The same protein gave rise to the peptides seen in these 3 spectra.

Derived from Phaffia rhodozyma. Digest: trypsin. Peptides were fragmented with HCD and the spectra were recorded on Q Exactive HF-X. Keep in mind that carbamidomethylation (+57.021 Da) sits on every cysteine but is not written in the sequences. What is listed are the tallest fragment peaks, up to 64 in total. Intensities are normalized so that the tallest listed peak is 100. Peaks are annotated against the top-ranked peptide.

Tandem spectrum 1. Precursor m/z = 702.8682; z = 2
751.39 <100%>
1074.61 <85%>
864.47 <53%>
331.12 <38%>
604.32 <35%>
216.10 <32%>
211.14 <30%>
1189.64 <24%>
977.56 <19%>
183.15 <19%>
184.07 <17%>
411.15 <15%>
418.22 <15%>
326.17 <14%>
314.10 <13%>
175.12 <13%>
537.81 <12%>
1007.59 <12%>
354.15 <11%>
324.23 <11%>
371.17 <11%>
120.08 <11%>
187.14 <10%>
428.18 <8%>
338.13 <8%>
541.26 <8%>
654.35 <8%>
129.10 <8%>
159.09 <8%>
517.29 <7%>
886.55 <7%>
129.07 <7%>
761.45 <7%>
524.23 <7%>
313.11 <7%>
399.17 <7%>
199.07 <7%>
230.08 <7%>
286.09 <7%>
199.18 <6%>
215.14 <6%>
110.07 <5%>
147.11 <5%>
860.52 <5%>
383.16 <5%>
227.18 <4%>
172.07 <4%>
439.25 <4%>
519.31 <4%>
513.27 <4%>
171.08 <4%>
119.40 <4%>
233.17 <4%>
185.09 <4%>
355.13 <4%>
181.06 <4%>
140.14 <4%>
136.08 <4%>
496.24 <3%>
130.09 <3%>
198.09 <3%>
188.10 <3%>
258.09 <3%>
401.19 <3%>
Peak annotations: 175.12 y1 +R, 418.22 y3 +GW, 517.29 y4 +V, 604.32 y5 +S, 751.39 y6 +F, 864.47 y7 +I, 977.56 y8 +L, 1074.61 y9 +P, 537.81 y9++, 1189.64 y10 +D, 216.10 b2 +TN, 331.12 b3 +D, 428.18 b4 +P, 541.26 b5 +L, 654.35 b6 +I, 401.19 y3-NH3, 198.09 b2-H2O, 199.07 b2-NH3, 313.11 b3-H2O, 314.10 b3-NH3, 411.15 b4-NH3, 524.23 b5-NH3, 188.10 a2, 513.27 a5, 183.15 int. PL-CO, 199.18 int. LI-CO, 211.14 int. PL, 227.18 int. LI, 230.08 int. ND, 324.23 int. PLI, 326.17 int. DPL, 439.25 int. DPLI, 120.08 immonium F, 159.09 immonium W
ID: TNDPLIFSVGWR, probability 99%

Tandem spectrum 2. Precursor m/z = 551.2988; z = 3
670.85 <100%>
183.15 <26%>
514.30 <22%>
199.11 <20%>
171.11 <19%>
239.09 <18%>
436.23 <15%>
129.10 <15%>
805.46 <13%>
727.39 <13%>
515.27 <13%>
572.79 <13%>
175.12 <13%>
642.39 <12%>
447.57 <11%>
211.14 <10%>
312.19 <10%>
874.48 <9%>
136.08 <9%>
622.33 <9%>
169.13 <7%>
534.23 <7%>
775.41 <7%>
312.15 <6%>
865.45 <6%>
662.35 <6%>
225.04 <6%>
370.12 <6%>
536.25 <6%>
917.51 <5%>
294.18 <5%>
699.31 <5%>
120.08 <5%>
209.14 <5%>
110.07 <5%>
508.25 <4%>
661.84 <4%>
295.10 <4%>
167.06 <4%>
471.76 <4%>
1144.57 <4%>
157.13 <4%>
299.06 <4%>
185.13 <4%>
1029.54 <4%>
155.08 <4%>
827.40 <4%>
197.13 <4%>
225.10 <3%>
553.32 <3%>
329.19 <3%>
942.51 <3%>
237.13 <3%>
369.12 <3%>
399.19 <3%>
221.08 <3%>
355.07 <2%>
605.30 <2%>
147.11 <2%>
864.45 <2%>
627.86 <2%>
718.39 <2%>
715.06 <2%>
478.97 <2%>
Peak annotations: 175.12 y1 +R, 514.30 y4 +PIE, 642.39 y5 +K, 805.46 y6 +Y, 942.51 y7 +H, 471.76 y7++, 1029.54 y8 +S, 515.27 y8++, 1144.57 y9 +D, 572.79 y9++, 622.33 y10++ +V, 670.85 y11++ +P, 447.57 y11+++, 727.39 y12++ +L, 199.11 b2 +TP, 312.19 b3 +L, 661.84 y11-H2O++, 718.39 y12-H2O++, 294.18 b3-H2O, 171.11 a2, 169.13 int. PV-CO, 183.15 int. PL-CO, 197.13 int. PV, 211.14 int. PL, 225.10 int. SH, 312.15 int. PVD, 399.19 int. PVDS, 536.25 int. PVDSH, 699.31 int. PVDSHY, 110.07 immonium H, 136.08 immonium Y, 662.35 y11-H2O++ isotope
ID: TPLPVDSHYKPIER, probability 99%

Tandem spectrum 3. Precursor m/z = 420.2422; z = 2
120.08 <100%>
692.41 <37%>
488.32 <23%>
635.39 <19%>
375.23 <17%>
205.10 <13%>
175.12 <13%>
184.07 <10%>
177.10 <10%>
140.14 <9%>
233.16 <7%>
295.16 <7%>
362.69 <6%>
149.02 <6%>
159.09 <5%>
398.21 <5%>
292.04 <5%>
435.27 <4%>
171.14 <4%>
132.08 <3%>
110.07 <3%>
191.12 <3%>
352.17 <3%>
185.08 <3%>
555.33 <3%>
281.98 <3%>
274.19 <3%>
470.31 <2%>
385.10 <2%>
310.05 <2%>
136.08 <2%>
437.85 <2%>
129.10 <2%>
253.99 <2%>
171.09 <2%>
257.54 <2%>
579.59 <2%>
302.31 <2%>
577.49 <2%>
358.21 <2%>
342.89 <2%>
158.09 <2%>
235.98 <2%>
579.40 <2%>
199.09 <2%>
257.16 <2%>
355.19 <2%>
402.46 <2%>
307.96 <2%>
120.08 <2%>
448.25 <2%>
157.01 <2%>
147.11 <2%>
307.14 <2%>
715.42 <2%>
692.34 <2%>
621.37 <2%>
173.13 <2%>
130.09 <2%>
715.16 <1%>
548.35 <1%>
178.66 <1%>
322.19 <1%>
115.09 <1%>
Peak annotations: 175.12 y1 +R, 274.19 y2 +V, 375.23 y3 +T, 488.32 y4 +L, 635.39 y5 +F, 692.41 y6 +G, 205.10 b2 +FG, 352.17 b3 +F, 158.09 y1-NH3, 257.16 y2-NH3, 358.21 y3-NH3, 470.31 y4-H2O, 177.10 a2, 120.08 immonium F
ID: FGFLTVR, probability 99%

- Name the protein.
  GTP-binding protein AARP2 involved in 40S ribosome biogenesis (A0A0F7SK15).

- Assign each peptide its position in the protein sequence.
  FGFLTVR (814-820), TNDPLIFSVGWR (833-844), TPLPVDSHYKPIER (1036-1049).

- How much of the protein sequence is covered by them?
  The coverage comes to 33 of 1177 residues, or 3%.